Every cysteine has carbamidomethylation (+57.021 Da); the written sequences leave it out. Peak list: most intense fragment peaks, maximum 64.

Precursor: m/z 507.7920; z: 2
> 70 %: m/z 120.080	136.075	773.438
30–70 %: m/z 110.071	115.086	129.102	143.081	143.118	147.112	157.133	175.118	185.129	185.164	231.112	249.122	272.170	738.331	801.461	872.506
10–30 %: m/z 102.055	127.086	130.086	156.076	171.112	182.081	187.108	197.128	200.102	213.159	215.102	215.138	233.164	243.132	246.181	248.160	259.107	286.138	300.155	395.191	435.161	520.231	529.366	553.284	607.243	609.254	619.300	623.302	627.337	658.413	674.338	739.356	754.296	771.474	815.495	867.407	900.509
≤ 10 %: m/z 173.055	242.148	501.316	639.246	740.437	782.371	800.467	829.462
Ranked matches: {"AAVDEGLLVK": 0.45, "AAVDEGILVK": 0.45}
Peaks accounted for (top candidate):
| m/z | ion |
|---|---|
| 147.112 | y1 |
| 246.181 | y2 |
| 529.366 | y5 |
| 658.413 | y6 |
| 773.438 | y7 |
| 872.506 | y8 |
| 143.081 | b2 |
| 242.148 | b3 |
| 129.102 | y1-H2O |
| 130.086 | y1-NH3 |
| 115.086 | a2 |
| 286.138 | internal AVD |
| 300.155 | internal EGL |
| 102.055 | imm(E) |

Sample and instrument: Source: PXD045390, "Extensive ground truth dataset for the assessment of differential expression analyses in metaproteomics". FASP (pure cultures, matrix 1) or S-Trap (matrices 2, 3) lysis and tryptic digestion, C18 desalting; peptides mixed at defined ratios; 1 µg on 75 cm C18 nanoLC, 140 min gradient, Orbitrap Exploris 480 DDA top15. Protease for the digest: trypsin. Instrument: Orbitrap Exploris 480 (fragmentation by HCD).